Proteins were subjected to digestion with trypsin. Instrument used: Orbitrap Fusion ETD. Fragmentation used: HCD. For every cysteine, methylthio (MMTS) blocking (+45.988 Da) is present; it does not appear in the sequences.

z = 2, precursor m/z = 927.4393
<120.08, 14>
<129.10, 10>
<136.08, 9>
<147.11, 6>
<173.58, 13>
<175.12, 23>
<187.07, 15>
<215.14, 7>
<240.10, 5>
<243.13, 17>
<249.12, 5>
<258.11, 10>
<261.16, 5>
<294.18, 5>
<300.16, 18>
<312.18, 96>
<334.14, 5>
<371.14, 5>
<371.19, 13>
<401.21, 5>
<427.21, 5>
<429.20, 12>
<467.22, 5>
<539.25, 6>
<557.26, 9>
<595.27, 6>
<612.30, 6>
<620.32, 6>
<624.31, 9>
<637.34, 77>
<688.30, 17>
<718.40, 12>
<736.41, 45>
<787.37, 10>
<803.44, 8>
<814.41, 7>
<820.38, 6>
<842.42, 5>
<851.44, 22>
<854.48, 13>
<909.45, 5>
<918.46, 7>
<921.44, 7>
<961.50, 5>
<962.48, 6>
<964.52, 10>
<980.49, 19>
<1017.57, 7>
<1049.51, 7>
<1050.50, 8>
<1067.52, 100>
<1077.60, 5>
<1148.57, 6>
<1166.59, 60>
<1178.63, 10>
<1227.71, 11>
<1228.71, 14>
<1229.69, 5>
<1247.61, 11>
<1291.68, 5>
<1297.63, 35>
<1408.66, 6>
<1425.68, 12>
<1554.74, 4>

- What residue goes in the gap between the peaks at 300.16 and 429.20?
  The spacing of 129.04 matches glutamate (E), whose residue mass is 129.04.

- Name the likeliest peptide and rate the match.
  * GELEQMVSEDVPLDHR (99%)

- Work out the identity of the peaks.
  175.12: y1; 312.18: y2; 427.21: y3; 637.34: y5; 736.41: y6; 851.44: y7; 980.49: y8; 1067.52: y9; 1166.59: y10; 1297.63: y11; 1425.68: y12; 1554.74: y13; 187.07: b2; 300.16: b3; 429.20: b4; 557.26: b5; 688.30: b6; 787.37: b7; 620.32: y5-NH3; 718.40: y6-H2O; 962.48: y8-H2O; 1049.51: y9-H2O; 1148.57: y10-H2O; 1408.66: y12-NH3; 539.25: b5-H2O; 401.21: a4; 215.14: EL-CO internal; 240.10: EQ-H2O internal; 243.13: EL internal; 258.11: EQ internal; 371.19: LEQ internal